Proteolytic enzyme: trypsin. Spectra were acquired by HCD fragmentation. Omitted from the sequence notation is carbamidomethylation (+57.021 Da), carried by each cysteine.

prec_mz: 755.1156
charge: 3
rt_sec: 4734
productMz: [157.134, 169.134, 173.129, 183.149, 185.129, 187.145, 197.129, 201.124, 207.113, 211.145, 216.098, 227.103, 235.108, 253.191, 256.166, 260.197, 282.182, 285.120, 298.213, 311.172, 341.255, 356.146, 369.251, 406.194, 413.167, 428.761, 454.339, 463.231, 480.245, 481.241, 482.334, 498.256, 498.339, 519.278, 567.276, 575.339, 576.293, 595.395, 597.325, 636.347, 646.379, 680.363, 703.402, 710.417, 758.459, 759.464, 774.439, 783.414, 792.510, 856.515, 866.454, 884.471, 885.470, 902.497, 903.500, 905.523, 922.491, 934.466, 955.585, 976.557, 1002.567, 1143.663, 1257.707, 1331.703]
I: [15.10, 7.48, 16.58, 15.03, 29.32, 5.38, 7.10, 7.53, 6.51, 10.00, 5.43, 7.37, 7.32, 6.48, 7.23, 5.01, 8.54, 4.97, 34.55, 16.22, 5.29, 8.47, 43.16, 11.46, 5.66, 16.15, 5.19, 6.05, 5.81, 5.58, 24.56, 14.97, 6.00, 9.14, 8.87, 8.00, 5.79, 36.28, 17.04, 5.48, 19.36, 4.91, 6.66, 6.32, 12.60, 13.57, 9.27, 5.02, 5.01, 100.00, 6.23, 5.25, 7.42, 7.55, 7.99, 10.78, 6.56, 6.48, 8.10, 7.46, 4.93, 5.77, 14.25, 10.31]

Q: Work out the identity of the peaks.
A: y2 +LK = 260.197; y5 +SEV = 575.339; y6 +A = 646.379; y7 +I = 759.464; y8 +P = 856.515; y8 2+ = 428.761; y9 +V = 955.585; y11 +ST = 1143.663; y12 +N = 1257.707; b2 +AL = 185.129; b3 +I = 298.213; b4 +A = 369.251; b5 +I = 482.334; y3-H2O = 341.255; a2 = 157.134; a5 = 454.339; int PV-CO = 169.134; int TV-CO = 173.129; int PI-CO = 183.149; int PV = 197.129; int TV = 201.124; int PI = 211.145; int TN = 216.098; int PIA = 282.182; int NPV = 311.172; int PIASE = 498.256; int PIASEV = 597.325

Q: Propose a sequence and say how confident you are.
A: ALIAIITNPVNSTVPIASEVLK (near certain, 99%)
Apparently also in the isolation window: AYVGEFPGIPEEAFYPPIIR [z=3] - b2 = 235.108; y4 = 498.339; y5 = 595.395; y6 = 758.459; y7 = 905.523; b9 = 934.466; y8 = 976.557; y11 = 1331.703